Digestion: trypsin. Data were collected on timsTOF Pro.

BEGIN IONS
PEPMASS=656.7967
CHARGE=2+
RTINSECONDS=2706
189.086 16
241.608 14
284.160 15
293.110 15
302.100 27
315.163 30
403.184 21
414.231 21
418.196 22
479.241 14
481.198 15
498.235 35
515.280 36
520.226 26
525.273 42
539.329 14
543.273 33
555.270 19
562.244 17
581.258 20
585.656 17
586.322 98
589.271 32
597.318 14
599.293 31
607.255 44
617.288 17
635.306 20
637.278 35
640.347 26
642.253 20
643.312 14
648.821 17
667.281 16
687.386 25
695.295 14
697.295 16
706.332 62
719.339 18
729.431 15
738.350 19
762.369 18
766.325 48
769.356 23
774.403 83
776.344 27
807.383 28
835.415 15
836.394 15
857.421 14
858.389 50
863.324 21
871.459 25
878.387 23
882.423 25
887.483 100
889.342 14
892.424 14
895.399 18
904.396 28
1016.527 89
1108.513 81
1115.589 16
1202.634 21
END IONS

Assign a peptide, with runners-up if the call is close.
* ASVGVEYSTVDAD: 99%

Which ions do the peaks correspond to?
  302.100 y3-H2O
  315.163 b4
  414.231 b5
  515.280 a6
  520.226 y5
  525.273 b6-H2O
  543.273 b6
  607.255 y6
  706.332 b7
  1108.513 b11